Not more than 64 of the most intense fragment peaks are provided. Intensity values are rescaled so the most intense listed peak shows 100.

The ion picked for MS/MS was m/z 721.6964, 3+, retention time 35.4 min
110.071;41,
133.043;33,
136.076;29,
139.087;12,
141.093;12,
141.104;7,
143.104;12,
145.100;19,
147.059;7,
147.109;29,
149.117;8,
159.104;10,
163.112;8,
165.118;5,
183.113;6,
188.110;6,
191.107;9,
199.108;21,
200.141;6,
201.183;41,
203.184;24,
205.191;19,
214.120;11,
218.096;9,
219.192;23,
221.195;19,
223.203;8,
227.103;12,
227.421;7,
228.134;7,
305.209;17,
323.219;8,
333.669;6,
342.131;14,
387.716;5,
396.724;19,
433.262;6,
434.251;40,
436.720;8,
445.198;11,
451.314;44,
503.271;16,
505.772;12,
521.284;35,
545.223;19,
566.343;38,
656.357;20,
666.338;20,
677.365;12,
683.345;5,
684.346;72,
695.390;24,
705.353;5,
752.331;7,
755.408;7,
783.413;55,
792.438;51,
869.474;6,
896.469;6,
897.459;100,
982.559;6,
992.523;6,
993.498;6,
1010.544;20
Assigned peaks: 451.314 = y1 +K(itraq8) | 566.343 = y2 +D | 695.390 = y3 +E | 792.438 = y4 +P | 396.724 = y4++ | 993.498 = y6 +SN | 434.251 = b1 +(itraq8)-E | 521.284 = b2 +S | 684.346 = b3 +Y | 783.413 = b4 +V | 897.459 = b5 +N | 1010.544 = b6 +L | 677.365 = y3-H2O | 387.716 = y4-H2O++ | 503.271 = b2-H2O | 666.338 = b3-H2O | 992.523 = b6-H2O | 656.357 = a3 | 199.108 = int. PE-CO | 214.120 = int. VN | 227.103 = int. PE | 228.134 = int. NL | 342.131 = int. PED | 133.043 = imm. C(cam) | 136.076 = imm. Y | 305.209 = tag ion
Candidates:
* (itraq8)-ESYVNLC(cam)SNPEDK(itraq8) (99%)
Elemental formula: C78[13C]14H147N23[15N]2O32S
Theoretical neutral mass: 2162.0775 Da
Share of listed intensity explained: 61%
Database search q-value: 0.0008
Observed mass: 2162.067 Da
Stretches of unproven order: S8-N9

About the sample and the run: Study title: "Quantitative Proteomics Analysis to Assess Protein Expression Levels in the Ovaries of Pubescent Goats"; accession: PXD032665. Organism: Capra hircus. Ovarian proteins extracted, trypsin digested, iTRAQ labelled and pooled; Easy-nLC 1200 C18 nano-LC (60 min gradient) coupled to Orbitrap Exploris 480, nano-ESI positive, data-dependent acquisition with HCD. Proteins were proteolysed with trypsin.